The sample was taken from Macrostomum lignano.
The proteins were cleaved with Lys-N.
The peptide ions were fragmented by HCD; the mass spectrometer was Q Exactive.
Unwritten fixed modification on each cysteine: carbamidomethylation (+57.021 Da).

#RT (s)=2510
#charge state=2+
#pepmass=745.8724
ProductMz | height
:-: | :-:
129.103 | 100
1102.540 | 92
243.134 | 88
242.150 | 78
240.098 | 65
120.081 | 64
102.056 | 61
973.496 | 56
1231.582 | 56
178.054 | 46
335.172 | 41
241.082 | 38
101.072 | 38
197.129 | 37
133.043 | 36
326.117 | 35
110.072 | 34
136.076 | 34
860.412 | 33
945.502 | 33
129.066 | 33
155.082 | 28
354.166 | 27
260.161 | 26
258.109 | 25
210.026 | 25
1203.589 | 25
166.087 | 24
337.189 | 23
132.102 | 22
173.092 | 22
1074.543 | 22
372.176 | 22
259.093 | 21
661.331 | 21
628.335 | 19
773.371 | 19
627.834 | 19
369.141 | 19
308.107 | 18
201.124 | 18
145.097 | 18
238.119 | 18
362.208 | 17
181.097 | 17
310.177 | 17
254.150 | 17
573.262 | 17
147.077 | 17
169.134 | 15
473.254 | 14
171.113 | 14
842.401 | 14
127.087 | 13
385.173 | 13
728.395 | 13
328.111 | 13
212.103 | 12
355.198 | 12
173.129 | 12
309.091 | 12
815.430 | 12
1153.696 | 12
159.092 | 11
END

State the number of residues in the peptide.
It has 13 residues.

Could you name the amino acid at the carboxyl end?
Leucine or isoleucine (L/I)

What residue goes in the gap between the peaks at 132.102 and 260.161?
The interval measures 128.059 and matches glutamine (Q), residue mass 128.059.

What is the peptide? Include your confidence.
ATDERLSSLEEQL [99%]

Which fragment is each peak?
immonium Q 101.07 | immonium E 102.06 | y1 132.10 | a2 145.10 | b2-H2O 155.08 | b2 173.09 | y2-H2O 242.15 | y2-NH3 243.13 | y2 260.16 | y3-NH3 372.18 | b5 573.26 | b8-H2O 842.40 | b8 860.41 | a9 945.50 | b9 973.50 | a10 1074.54 | b10 1102.54 | a11 1203.59 | b11 1231.58

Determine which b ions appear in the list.
b2, b5, b8, b9, b10 and b11.

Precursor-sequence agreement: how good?
m/z (calc) = 745.8703; error = +2.8 ppm.